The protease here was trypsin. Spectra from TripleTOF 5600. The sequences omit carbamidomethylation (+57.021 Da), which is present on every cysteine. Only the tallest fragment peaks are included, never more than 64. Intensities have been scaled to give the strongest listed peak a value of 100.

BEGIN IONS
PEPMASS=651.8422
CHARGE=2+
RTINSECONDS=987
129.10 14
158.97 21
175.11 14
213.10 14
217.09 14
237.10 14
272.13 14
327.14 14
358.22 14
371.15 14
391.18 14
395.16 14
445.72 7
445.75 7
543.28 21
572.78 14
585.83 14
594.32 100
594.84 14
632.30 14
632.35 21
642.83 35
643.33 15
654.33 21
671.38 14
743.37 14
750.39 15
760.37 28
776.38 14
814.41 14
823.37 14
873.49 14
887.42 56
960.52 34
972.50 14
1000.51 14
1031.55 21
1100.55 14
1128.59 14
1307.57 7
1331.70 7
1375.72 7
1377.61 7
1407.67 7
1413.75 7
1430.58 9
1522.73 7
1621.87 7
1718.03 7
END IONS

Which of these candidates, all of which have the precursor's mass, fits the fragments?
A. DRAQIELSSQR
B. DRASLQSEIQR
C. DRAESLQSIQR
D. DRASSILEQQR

B; DRASLQSEIQR. Matched fragment ions of the b and y series: 5 for A, 9 for B, 6 for C and 6 for D.

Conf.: near certain
Explained peaks: 594.32 y10++, 887.42 b8, 642.83 parent-H2O++, 960.52 y8, 654.33 b6-NH3, 543.28 b5, 632.35 y5, 1031.55 y9, 643.33 parent-NH3++, 272.13 b2, 743.37 y6-NH3, 873.49 y7, 1000.51 b9